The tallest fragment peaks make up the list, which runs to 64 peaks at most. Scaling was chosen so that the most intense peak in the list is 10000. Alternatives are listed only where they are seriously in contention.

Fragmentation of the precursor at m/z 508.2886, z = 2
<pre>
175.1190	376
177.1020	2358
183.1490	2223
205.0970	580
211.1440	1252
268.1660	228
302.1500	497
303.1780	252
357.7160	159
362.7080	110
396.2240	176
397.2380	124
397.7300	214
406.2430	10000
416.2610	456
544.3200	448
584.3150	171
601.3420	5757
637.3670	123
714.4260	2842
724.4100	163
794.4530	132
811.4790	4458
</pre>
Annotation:
175.1190	y1
177.1020	a2
183.1490	int PL-CO
205.0970	b2
211.1440	int PL
268.1660	int PLG
302.1500	b3
303.1780	y2
357.7160	y6^2
396.2240	int PLGQ
397.7300	y7-NH3^2
406.2430	y7^2
416.2610	y3
544.3200	y4
584.3150	y5-NH3
601.3420	y5
637.3670	int PLGQIQ
714.4260	y6
794.4530	y7-NH3
811.4790	y7
Ranking:
1. GFPLGQIQR | 99%
Modifications: none
Calculated mass: 1014.5611 Da
Mass error: +1.6 ppm
Explained intensity: 99%
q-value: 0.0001
Protein match: glutamate dehydrogenase (NADP(+)) (TGME49_293180, A0A125YZM4)
Residues: 400-408
Organism: Toxoplasma gondii
Measured neutral mass: 1014.563 Da
Order not fixed by the main ion series: G1-F2

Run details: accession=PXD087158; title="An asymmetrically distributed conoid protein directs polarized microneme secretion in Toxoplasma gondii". Source species: Toxoplasma gondii ME49. Proximity-labelling proteomics in Toxoplasma gondii to map protein neighbourhoods of the inner conoid. CF5-TurboID samples were compared with cytosolic TurboID controls, and N- and C-terminal ICAT TurboID fusions were compared with matching controls, with two to three biological replicates each. Recorded for this sample: extract: streptavidin enrichment of biotinylated proteins, in-gel tryptic digest. Protein digestion was performed with trypsin.